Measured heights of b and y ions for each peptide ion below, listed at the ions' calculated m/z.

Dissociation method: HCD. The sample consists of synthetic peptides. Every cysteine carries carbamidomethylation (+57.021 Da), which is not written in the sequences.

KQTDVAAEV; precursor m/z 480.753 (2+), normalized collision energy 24
(118.0863;0.41) y1
(247.1288;0.19) y2
(257.1608;0.01) b2
(318.1660;0.06) y3
(322.1741;0.09) b6++
(357.6927;0.17) b7++
(389.2031;0.03) y4
(422.2140;0.15) b8++
(473.2354;0.02) b4
(572.3038;0.17) b5
(643.3409;0.56) b6
(714.3781;1.00) b7
(832.4047;0.01) y8
(843.4207;0.95) b8

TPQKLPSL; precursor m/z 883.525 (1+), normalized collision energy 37
(199.1077;0.45) b2
(219.1339;0.22) y2
(316.1867;0.38) y3
(327.1663;0.34) b3
(455.2613;0.72) b4
(568.3453;1.00) b5

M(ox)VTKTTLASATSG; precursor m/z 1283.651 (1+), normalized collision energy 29
(348.1588;0.56) b3
(476.2537;0.73) b4
(791.4332;0.80) b7
(862.4703;1.00) b8
(1020.5394;0.91) b10
(1121.5870;0.69) b11
(1208.6191;0.93) b12

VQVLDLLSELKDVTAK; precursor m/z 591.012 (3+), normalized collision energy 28
(147.1128;0.01) y1
(218.1499;0.01) y2
(228.1343;0.41) b2
(319.1976;0.02) y3
(327.2027;0.08) b3
(387.7396;0.01) y7++
(418.2660;0.03) y4
(495.7769;0.01) y9++
(533.2930;0.02) y5
(552.3190;0.14) y10++
(608.8610;0.06) y11++
(661.3879;0.01) y6
(666.3745;0.17) y12++
(722.9165;0.38) y13++
(772.4507;1.00) y14++
(774.4720;0.01) y7
(836.4800;0.13) y15++
(903.5146;0.02) y8
(990.5466;0.06) y9
(1103.6306;0.01) y10

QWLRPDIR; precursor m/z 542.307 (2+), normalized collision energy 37
(175.1190;0.18) y1
(250.6450;0.01) y4++
(288.2030;1.00) y2
(315.1452;0.04) b2
(328.6956;0.01) y5++
(385.2376;0.01) y6++
(403.2299;0.01) y3
(428.2292;0.01) b3
(455.2507;0.01) b7++
(478.2773;0.01) y7++
(500.2827;0.06) y4
(584.3303;0.04) b4
(656.3839;0.01) y5
(681.3831;0.01) b5
(769.4679;0.01) y6
(796.4100;0.47) b6
(909.4941;0.01) b7
(955.5472;0.01) y7

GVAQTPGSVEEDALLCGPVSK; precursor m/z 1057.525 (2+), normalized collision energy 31
(147.1128;0.03) y1
(157.0972;0.17) b2
(228.1343;0.15) b3
(234.1448;0.14) y2
(333.2133;0.01) y3
(356.1928;0.11) b4
(430.2660;0.14) y4
(457.2405;0.37) b5
(487.2875;0.34) y5
(554.2933;0.02) b6
(611.3148;0.01) b7
(647.3181;0.44) y6
(659.3214;0.01) y12++
(698.3468;0.02) b8
(752.3716;0.01) y14++
(760.4022;0.32) y7
(797.4152;0.03) b9
(829.4087;0.78) y16++
(873.4863;0.14) y8
(879.9326;0.20) y17++
(926.4578;0.04) b10
(943.9619;0.01) y18++
(944.5234;0.20) y9
(1059.5503;0.14) y10
(1188.5929;0.13) y11
(1317.6355;0.28) y12
(1416.7039;0.13) y13
(1503.7360;0.08) y14
(1560.7574;0.13) y15
(1627.7632;0.01) b16
(1657.8102;1.00) y16
(1758.8578;0.11) y17

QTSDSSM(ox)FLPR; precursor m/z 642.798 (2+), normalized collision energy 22
(175.1190;0.04) y1
(230.1135;0.20) b2
(272.1717;1.00) y2
(385.2558;0.21) y3
(427.2155;0.04) y7++
(432.1725;0.03) b4
(484.7289;0.03) y8++
(532.3242;0.18) y4
(578.7688;0.03) y10++
(679.3596;0.14) y5
(766.3916;0.19) y6
(853.4236;0.23) y7
(968.4506;0.12) y8
(1013.4244;0.06) b9
(1055.4827;0.39) y9
(1156.5303;0.07) y10

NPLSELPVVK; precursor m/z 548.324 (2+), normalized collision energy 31
(147.1128;0.15) y1
(212.1030;0.17) b2
(246.1812;0.14) y2
(325.1870;0.23) b3
(345.2496;0.02) y3
(412.2191;0.03) b4
(442.3024;0.51) y4
(442.7762;0.01) y8++
(491.3026;0.37) y9++
(541.2617;0.02) b5
(555.3865;0.30) y5
(654.3457;0.06) b6
(684.4291;0.22) y6
(751.3985;0.01) b7
(771.4611;1.00) y7
(850.4669;0.01) b8
(884.5452;0.28) y8
(981.5979;0.02) y9